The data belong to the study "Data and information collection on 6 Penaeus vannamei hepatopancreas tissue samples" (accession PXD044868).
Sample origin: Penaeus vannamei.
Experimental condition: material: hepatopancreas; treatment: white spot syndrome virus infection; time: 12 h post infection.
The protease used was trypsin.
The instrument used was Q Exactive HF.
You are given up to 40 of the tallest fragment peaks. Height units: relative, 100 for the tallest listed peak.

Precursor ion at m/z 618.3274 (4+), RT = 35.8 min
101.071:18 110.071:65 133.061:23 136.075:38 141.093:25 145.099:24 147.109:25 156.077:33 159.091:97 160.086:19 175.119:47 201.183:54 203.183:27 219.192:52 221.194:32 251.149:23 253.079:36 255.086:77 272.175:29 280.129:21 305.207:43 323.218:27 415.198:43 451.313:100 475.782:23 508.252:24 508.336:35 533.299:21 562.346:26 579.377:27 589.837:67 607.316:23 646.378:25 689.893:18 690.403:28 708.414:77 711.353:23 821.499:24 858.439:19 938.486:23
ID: IHEQVQENNSIIDDLDRK(+304.21) (near certain)
Modifications: an iTRAQ 8-plex tag on K18
Calculated monoisotopic mass: 2469.2766 Da
Matched intensity: 28%
Bond coverage: 9 of 17
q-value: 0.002
Protein: Dystonin (C7M84_001424, A0A423TTR8)
Protein positions: 2698-2715
Taxon: Penaeus vannamei
Precursor neutral mass: 2469.280 Da
Order taken from the database: I1-H2, E3-Q4, Q6-N9, D14-R17
Peak assignments:
mz,ion
451.313,y1
475.782,y5^2
533.299,y6^2
589.837,y7^2
646.378,y8^2
689.893,y9^2
251.149,b2
508.252,b4
607.316,b5
101.071,imm Q
110.071,imm H